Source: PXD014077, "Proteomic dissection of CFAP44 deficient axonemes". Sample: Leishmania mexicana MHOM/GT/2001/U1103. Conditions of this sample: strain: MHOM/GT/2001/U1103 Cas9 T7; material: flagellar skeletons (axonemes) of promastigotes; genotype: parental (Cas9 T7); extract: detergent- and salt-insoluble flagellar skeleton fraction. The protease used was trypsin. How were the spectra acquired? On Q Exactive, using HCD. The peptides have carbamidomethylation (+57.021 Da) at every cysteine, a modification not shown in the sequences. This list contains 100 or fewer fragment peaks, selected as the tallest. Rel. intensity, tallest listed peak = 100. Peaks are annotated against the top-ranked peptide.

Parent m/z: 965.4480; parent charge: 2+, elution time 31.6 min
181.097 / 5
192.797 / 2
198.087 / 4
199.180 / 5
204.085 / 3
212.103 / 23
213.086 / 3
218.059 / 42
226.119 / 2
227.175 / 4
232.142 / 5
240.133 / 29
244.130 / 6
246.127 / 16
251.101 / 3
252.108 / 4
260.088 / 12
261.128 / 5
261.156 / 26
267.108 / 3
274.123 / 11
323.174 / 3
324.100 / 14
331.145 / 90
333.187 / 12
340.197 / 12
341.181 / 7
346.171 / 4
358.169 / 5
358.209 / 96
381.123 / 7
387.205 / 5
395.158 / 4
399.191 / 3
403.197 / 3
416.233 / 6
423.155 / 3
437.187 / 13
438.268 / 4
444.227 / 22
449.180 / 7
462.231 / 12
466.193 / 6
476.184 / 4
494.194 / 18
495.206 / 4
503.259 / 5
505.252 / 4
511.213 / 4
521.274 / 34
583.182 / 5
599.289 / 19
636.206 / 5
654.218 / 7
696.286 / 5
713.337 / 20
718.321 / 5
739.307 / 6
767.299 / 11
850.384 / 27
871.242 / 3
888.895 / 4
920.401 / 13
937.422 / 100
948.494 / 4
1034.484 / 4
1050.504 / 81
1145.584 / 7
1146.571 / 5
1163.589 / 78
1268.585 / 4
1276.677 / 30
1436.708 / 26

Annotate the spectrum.
232.142 y2; 333.187 y3; 462.231 y4; 599.289 y5; 713.337 y6; 850.384 y7; 937.422 y8; 1050.504 y9; 1163.589 y10; 1276.677 y11; 1436.708 y12; 494.194 b5; 654.218 b6; 767.299 b7; 920.401 y8-NH3; 1145.584 y10-H2O; 1146.571 y10-NH3; 198.087 b3-H2O; 476.184 b5-H2O; 636.206 b6-H2O; 466.193 a5; 739.307 a7; 199.180 int. II-CO; 227.175 int. II; 246.127 int. CI-CO; 252.108 int. HN; 260.088 int. SGD; 267.108 int. HE; 274.123 int. CI; 324.100 int. YC; 387.205 int. CII; 437.187 int. YCI

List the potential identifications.
ASGDYCIIISHNHETGR (0.99)

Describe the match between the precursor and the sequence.
Against the calculated m/z of 965.4472, the error is +0.8 ppm.

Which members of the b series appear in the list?
b5, b6 and b7.